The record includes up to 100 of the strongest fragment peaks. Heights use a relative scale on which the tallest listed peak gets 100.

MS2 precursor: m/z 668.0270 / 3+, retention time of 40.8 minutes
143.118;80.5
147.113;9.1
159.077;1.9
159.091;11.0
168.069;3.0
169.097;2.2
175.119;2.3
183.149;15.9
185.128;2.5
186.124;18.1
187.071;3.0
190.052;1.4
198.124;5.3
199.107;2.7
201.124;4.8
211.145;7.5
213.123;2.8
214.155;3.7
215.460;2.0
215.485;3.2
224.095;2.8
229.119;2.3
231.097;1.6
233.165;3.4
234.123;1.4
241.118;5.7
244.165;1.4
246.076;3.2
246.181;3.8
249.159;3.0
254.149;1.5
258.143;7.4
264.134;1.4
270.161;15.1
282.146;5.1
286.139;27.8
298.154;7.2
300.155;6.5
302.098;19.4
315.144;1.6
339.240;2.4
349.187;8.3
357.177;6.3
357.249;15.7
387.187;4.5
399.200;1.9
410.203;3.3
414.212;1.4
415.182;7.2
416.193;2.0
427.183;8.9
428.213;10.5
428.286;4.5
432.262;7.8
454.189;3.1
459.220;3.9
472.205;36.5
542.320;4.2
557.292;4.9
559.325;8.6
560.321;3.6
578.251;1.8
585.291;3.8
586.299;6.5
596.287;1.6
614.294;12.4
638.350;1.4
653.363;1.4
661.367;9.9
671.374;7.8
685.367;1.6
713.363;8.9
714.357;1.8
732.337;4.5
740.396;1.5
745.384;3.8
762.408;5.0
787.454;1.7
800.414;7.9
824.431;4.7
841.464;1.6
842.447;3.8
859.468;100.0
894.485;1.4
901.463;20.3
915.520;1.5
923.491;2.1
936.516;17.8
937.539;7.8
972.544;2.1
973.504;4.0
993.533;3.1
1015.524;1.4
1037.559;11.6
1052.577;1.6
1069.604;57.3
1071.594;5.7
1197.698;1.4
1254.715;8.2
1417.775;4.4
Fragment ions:
y1 +K	147.113
y2 +V	246.181
y3 +W	432.262
y4 +Q	560.321
y5 +T	661.367
y6 +T	762.408
y7 +P	859.468
y8 +I	972.544
y9 +P	1069.604
y10 +K	1197.698
y11 +G	1254.715
y12 +Y	1417.775
b2 +(cam)-ID	286.139
b3 +A	357.177
b4 +D	472.205
b5 +I	585.291
y6-NH3	745.384
y7-H2O	841.464
y7-NH3	842.447
y9-NH3	1052.577
b4-H2O	454.189
b13-NH3(2+)	713.363
a1	143.118
a2	258.143
a5	557.292
int. DA-CO	159.077
int. PI-CO	183.149
int. GK	186.124
int. DA	187.071
int. PT	199.107
int. DI-CO	201.124
int. PI	211.145
int. DI	229.119
int. ADI	300.155
int. DAD	302.098
int. QW	315.144
int. KPI	339.240
int. YGK	349.187
int. QWV	414.212
int. DADI	415.182
int. TQW	416.193
int. PTTQ	428.213
int. PTTQW	614.294
int. PIPTTQ	638.350
immonium W	159.091
Top candidate: (cam)-IDADIYGKPIPTTQWVK (confidence 0.75)

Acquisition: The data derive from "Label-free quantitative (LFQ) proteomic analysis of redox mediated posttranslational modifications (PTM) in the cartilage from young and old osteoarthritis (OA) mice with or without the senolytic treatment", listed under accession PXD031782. The biological source of the sample is Mus musculus. The sample: strain: C57BL/6; material: knee joint cartilage; health: osteoarthritis (anterior cruciate ligament transection). The digest was prepared with trypsin. Tandem mass spectra were obtained on Q Exactive HF.